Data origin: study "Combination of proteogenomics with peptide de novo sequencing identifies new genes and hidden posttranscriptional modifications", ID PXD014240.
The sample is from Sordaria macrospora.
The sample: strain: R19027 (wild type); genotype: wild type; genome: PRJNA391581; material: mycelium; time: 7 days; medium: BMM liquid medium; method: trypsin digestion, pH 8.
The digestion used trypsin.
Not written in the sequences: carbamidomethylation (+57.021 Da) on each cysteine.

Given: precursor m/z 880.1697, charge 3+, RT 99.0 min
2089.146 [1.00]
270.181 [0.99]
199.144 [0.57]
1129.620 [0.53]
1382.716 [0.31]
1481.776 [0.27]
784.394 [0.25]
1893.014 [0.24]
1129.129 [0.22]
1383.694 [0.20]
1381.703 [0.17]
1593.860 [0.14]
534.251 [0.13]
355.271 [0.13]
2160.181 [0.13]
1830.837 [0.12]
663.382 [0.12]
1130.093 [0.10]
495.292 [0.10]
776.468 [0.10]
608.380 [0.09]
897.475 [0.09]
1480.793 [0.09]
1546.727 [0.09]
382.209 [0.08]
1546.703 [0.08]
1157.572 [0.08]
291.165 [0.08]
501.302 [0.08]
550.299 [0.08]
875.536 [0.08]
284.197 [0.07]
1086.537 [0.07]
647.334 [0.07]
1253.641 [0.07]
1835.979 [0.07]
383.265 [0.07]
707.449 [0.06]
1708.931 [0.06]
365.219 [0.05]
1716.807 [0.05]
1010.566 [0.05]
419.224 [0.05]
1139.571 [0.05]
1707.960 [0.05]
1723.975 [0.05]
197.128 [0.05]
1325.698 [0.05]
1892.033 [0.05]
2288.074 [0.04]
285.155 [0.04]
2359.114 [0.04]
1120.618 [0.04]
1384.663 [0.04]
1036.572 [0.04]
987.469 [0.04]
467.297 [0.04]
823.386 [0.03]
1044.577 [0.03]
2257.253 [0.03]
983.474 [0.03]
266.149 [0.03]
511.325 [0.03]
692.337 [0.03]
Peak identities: 291.17 y3 +SGK; 419.22 y4 +Q; 534.25 y5 +D; 647.33 y6 +I; 784.39 y7 +H; 897.48 y8 +I; 1010.57 y9 +L; 1253.64 y11 +NE; 1381.70 y13 +GA; 1593.86 y15 +LV; 1892.03 y19; 1044.58 y21^2 +PV; 199.14 b2 +VV; 270.18 b3 +A; 383.27 b4 +L; 355.27 a4; 266.15 internal PAP; 284.20 internal VAL; 285.16 internal VGGA; 365.22 internal PAPV; 382.21 internal PVGGA; 495.29 internal PVGGAL
Candidates:
* VVALPAPVGGALLVGANELIHIDQSGK (99%)
PTMs: none; Elemental formula: C119H200N32O35; Theoretical neutral mass: 2637.4854 Da; Error: +0.7 ppm; Backbone bonds with an ion: 15 of 26; Organism: Sordaria macrospora; Stretches of unproven order: P5-A6, P7-V8, G9-L12, L13-V14, G15-A16, N17-E18, S25-K27